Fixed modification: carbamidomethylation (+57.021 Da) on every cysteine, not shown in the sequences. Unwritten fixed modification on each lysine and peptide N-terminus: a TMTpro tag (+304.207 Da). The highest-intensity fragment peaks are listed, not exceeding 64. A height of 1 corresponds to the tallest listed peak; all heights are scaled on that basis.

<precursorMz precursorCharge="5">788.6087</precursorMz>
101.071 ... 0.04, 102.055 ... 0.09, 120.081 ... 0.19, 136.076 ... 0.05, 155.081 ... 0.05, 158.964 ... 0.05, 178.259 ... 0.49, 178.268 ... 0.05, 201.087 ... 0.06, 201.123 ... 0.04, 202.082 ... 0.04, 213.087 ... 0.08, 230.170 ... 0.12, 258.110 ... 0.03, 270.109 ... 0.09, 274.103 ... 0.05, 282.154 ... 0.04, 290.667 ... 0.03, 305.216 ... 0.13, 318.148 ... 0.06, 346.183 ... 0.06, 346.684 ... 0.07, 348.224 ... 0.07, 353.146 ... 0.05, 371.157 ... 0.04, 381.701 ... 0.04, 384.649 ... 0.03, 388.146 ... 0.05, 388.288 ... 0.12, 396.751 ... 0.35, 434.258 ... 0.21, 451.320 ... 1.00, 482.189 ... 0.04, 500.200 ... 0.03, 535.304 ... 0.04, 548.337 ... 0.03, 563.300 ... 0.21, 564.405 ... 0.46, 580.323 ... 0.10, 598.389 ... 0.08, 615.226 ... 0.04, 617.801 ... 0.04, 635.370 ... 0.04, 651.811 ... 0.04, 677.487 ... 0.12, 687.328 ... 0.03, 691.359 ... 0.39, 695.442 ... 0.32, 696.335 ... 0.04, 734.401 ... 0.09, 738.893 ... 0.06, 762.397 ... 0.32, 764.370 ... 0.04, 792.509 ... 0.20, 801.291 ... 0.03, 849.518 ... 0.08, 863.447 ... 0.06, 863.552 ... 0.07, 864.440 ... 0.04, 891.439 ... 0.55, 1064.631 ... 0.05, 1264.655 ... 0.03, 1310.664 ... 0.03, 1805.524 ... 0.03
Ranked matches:
1. EEQAEPDGTEDADKSAYLM[+15.9949]GLNSADLLK - very likely
Modifications: oxidation on M19
Molecular formula: C150[13C]21H275N35[15N]6O61S
Precursor error: +3.7 ppm
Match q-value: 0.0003
Source protein: Myosin-6 (Myh6, Q02566)
Protein positions: 371-398
Taxon: Mus musculus
Residues the ladder does not order: P6-L21, N22-S23
Annotated peaks: 101.071 is immonium Q | 102.055 is immonium E | 136.076 is immonium Y | 201.087 is int. AE | 202.082 is int. NS | 213.087 is int. PD | 258.110 is int. EQ | 270.109 is int. PDG | 274.103 is int. DGT | 305.216 is tag ion | 318.148 is int. LM[+15.9949]G | 371.157 is int. PDGT | 388.146 is int. NSAD | 434.258 is b1 | 451.320 is y1 | 500.200 is int. PDGTE | 535.304 is a2 | 548.337 is int. DK | 563.300 is b2 | 564.405 is y2 | 615.226 is int. PDGTED | 635.370 is int. DKS | 677.487 is y3 | 691.359 is b3 | 734.401 is a4 | 762.397 is b4 | 792.509 is y4 | 863.447 is a5 | 863.552 is y5 | 891.439 is b5 | 1064.631 is y7

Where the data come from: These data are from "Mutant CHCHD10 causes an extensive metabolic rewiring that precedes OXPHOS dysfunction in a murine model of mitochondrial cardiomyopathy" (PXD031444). The sample was obtained from Mus musculus. The sample: material: heart. Cleavage enzyme: trypsin. Recorded with HCD fragmentation (instrument: Orbitrap Fusion Lumos).